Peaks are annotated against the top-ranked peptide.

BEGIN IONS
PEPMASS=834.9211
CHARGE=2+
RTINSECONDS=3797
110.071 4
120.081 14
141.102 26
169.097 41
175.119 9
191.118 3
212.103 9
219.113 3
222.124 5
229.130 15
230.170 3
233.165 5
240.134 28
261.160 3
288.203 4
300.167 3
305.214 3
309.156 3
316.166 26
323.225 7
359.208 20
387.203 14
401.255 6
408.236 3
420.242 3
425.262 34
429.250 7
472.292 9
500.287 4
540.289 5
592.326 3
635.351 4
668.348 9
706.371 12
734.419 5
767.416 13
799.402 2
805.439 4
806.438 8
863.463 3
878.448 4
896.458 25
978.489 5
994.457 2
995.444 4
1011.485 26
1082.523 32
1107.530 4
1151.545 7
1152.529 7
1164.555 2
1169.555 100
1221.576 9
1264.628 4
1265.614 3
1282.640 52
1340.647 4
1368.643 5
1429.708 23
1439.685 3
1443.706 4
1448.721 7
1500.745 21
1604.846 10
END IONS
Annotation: 175.119 y1+, 288.203 y2+, 425.262 y3+, 540.289 y4+, 668.348 y5+, 767.416 y6+, 896.458 y7+, 1011.485 y8+, 1082.523 y9+, 1169.555 y10+, 1282.640 y11+, 1429.708 y12+, 1500.745 y13+, 799.402 y14++, 169.097 b2+, 240.134 b3+, 387.203 b4+, 500.287 b5+, 408.236 y3-NH3+, 878.448 y7-H2O+, 994.457 y8-NH3+, 1151.545 y10-H2O+, 1152.529 y10-NH3+, 1264.628 y11-H2O+, 1265.614 y11-NH3+, 222.124 b3-H2O+, 141.102 a2+, 359.208 a4+, 472.292 a5+, 191.118 internal AF-CO, 219.113 internal AF, 233.165 internal FL-CO, 261.160 internal FL, 316.166 internal PAF, 429.250 internal PAFL, 110.071 Imm-H, 120.081 Imm-F
Call: APAFLSADEVQDHLR 99%
Explained intensity: 80% | Bonds covered: 14 of 14 | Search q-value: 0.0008 | Protein's organism: Rattus norvegicus | Measured neutral mass: 1667.828 Da | Stretches of unproven order: none

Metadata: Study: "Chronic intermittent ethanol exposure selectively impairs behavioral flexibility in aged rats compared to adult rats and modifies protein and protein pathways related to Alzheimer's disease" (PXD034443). The biological material was derived from Rattus norvegicus. Recorded for this sample: material: hippocampus; time: young adult (8 weeks old at start); tmt mix: ethanol gavage and water gavage rats; fraction: 9. enzyme=trypsin. Mass spectrometer: Q Exactive HF.